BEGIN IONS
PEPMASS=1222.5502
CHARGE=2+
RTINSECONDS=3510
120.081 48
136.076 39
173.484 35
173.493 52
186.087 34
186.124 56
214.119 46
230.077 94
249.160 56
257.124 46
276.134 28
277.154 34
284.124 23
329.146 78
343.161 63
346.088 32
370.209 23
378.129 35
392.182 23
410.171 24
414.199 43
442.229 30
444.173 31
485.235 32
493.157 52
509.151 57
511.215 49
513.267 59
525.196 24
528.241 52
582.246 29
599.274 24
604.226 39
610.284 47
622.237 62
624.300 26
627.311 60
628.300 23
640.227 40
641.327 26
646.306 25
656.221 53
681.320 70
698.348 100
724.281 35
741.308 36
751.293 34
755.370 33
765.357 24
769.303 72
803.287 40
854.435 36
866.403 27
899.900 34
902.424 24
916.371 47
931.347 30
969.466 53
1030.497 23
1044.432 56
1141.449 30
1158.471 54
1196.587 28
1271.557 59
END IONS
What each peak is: imm. F 120.081; imm. Y 136.076; a2 249.160; internal-ANA 257.124; b2 277.154; internal-DNV 329.146; internal-NLD 343.161; internal-DDD 346.088; internal-ANAL 370.209; internal-DDF 378.129; b3 392.182; internal-DFF 410.171; internal-NALD 414.199; internal-LDNV 442.229; internal-DNVD 444.173; internal-DDDF 493.157; internal-YDDD 509.151; internal-DDFF 525.196; b5-H2O 604.226; b5 622.237; y6-H2O 628.300; y6 646.306; a6 741.308; b6-H2O 751.293; b6 769.303; y9 902.424; b7 916.371; b8 1044.432; b9-NH3 1141.449; b9 1158.471; b10 1271.557
ID: IYDDDFFQNLDGVANALDNVDA (90%)
Mods: none
Elemental formula: C107H154N26O40
Error: +1.8 ppm
Cleavages seen: 10 of 21
Protein: Ubiquitin-like modifier-activating enzyme 1 (UBA1, P22314)
Taxon: Homo sapiens
Precursor neutral mass: 2443.086 Da
Specificity: one end was not made by the enzyme

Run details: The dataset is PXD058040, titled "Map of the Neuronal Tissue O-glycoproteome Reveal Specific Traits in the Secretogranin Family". Species sampled: Homo sapiens. Experimental condition: strain: SH-SY5Y; material: conditioned culture medium (secretome); genotype: wild type; medium: serum-free RPMI. The digestion used trypsin. These are HCD spectra acquired on Orbitrap Fusion.